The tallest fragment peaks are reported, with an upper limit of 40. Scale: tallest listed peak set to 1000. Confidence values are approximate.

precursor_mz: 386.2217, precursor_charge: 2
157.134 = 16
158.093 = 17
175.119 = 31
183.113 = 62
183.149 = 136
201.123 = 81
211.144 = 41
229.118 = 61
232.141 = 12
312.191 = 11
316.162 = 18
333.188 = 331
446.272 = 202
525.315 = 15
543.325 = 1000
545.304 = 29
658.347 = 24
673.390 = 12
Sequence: LDPITGR, 0.99
Modified residues: none
Calculated monoisotopic mass: 770.4287 Da
Mass error: +0.3 ppm
Matched intensity: 94%
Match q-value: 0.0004
Protein's organism: Mus musculus
Matched peaks: 175.119 -> y(1)+, 232.141 -> y(2)+, 333.188 -> y(3)+, 446.272 -> y(4)+, 543.325 -> y(5)+, 658.347 -> y(6)+, 229.118 -> b(2)+, 158.093 -> y(1)-NH3+, 316.162 -> y(3)-NH3+, 525.315 -> y(5)-H2O+, 201.123 -> a(2)+, 183.149 -> int. PI-CO, 211.144 -> int. PI, 312.191 -> int. PIT

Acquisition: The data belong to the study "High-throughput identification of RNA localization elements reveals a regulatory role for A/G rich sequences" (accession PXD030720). The specimen is from Mus musculus. The sample: material: RNA pull-down eluate from differentiated neuronal cell lysate; extract: desthiobiotinylated RNA affinity purification. Cleaved with trypsin. Instrument of acquisition: Q Exactive HF. Where isotope peaks gave a fragment's charge, it was converted to its singly charged m/z.